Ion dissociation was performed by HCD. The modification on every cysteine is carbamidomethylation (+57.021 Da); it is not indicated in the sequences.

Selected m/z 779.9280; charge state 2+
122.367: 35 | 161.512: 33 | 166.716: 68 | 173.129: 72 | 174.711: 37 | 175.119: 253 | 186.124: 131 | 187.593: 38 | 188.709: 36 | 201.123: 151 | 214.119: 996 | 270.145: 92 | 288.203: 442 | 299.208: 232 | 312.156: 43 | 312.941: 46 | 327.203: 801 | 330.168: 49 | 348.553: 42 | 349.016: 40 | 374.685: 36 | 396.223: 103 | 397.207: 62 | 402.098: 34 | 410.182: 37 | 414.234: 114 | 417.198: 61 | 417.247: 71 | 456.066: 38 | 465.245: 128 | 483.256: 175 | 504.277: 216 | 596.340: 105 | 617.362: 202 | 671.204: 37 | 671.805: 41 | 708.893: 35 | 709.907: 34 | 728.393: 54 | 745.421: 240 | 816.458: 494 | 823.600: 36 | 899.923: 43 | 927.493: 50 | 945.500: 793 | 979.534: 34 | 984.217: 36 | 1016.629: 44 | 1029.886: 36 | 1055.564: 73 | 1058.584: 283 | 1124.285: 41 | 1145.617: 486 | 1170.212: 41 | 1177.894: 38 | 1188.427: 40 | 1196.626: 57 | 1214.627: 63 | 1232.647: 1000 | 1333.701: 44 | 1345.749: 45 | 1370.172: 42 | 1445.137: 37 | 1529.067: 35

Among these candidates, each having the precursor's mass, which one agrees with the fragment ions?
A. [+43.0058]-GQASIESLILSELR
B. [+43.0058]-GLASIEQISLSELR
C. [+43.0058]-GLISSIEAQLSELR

C, which is [+43.0058]-GLISSIEAQLSELR. Matched b and y ions per candidate: 6 for A, 8 for B and 15 for C.

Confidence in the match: firm, 99%
Annotation:
| m/z | ion |
|---|---|
| 175.119 | y1 |
| 288.203 | y2 |
| 417.247 | y3 |
| 504.277 | y4 |
| 617.362 | y5 |
| 745.421 | y6 |
| 816.458 | y7 |
| 945.500 | y8 |
| 1058.584 | y9 |
| 1145.617 | y10 |
| 1232.647 | y11 |
| 214.119 | b2 |
| 327.203 | b3 |
| 414.234 | b4 |
| 1055.564 | b10 |
| 728.393 | y6-NH3 |
| 927.493 | y8-H2O |
| 1214.627 | y11-H2O |
| 396.223 | b4-H2O |
| 483.256 | b5-H2O |
| 596.340 | b6-H2O |
| 186.124 | a2 |
| 299.208 | a3 |
| 173.129 | int(IS-CO) |
| 201.123 | int(IS) |
| 312.156 | int(SIE-H2O) |
| 330.168 | int(SIE) |
| 417.198 | int(SSIE) |